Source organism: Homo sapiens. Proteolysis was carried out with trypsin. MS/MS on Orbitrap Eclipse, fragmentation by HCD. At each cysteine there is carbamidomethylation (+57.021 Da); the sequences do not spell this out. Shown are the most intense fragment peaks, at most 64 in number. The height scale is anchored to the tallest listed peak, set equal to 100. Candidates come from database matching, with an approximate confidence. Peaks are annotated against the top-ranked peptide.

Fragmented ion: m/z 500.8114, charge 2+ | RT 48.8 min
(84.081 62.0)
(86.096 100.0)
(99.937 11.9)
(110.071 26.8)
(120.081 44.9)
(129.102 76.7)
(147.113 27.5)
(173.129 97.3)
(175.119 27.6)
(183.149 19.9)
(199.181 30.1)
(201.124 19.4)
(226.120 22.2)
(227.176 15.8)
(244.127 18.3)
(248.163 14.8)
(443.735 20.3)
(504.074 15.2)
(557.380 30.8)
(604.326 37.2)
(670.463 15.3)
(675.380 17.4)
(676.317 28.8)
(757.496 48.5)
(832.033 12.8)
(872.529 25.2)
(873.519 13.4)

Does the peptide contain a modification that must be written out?
No.

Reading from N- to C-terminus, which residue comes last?
Arginine, written R.

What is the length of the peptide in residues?
It has 9 residues.

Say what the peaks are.
84.081 K-NH3 immonium, 86.096 L/I immonium, 175.119 y1, 226.120 b2-H2O, 244.127 b2, 557.380 y5, 670.463 y6, 757.496 y7, 872.529 y8

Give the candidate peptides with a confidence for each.
- KDSLVLLGR, 99%